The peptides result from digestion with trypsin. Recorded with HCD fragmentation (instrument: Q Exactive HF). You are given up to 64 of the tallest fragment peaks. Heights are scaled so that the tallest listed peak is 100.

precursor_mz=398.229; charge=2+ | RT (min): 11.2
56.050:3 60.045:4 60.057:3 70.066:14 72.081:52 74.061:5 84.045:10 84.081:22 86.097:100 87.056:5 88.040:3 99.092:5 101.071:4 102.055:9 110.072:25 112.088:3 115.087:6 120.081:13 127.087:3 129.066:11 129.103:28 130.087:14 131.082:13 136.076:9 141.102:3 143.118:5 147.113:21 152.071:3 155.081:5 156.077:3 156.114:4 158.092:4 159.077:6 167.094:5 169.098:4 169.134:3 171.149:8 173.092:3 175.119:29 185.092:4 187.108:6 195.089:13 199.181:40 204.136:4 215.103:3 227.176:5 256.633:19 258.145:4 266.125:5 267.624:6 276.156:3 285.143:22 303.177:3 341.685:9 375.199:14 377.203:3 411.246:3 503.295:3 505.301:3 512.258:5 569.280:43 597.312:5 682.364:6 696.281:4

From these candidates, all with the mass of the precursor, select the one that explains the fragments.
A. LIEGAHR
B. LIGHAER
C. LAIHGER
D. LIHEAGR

Result: B, LIGHAER. Matches (b and y ions) = 6 for A, 9 for B, 3 for C and 7 for D.

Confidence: 95%
What each peak is: 84.045 is imm E-H2O | 86.097 is imm L/I | 102.055 is imm E | 110.072 is imm H | 112.088 is imm R-NH3 | 158.092 is y1-NH3 | 167.094 is internal GH-CO | 175.119 is y1 | 195.089 is internal GH | 199.181 is a2 | 227.176 is b2 | 256.633 is y4(2+) | 266.125 is internal GHA | 285.143 is y5(2+) | 341.685 is y6(2+) | 375.199 is y3 | 512.258 is y4 | 569.280 is y5 | 682.364 is y6